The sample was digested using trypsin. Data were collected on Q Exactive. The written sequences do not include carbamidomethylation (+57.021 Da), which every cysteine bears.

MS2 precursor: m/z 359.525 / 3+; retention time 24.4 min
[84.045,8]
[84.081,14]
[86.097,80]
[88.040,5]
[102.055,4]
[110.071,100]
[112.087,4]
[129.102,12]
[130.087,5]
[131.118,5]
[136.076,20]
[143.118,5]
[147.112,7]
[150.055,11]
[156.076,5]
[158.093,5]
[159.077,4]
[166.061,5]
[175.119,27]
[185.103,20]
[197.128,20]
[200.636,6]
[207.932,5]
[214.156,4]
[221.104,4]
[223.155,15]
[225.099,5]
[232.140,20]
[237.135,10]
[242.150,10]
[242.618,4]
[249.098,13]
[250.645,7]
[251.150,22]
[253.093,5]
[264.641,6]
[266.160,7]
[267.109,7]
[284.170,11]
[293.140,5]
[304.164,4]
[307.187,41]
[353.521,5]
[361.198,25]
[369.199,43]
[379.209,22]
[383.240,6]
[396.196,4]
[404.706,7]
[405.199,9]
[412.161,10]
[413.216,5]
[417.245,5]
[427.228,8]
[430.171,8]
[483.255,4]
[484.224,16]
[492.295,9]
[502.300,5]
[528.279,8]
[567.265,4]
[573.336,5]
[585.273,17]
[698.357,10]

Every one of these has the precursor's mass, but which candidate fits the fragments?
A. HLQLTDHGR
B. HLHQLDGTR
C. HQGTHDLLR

Answer: A

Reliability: almost certain
Peak annotations: 110.071 (imm(H)) | 86.097 (imm(L/I)) | 369.199 (y3) | 175.119 (y1) | 361.198 (b3-H2O) | 379.209 (b3) | 251.150 (b2) | 232.140 (y2) | 185.103 (y3²⁺) | 585.273 (y5) | 484.224 (y4) | 223.155 (a2) | 698.357 (y6) | 242.150 (int. LQ) | 492.295 (b4) | 405.199 (y7-NH3²⁺) | 84.045 (imm(Q-NH3)) | 404.706 (y7-H2O²⁺) | 353.521 (precursor-H2O³⁺) | 293.140 (y5²⁺) | 253.093 (int. DH) | 225.099 (int. DH-CO) | 88.040 (imm(D)) | 158.093 (y1-NH3) | 567.265 (y5-H2O) | 112.087 (imm(R-NH3)) | 214.156 (int. LQ-CO) | 242.618 (y4²⁺)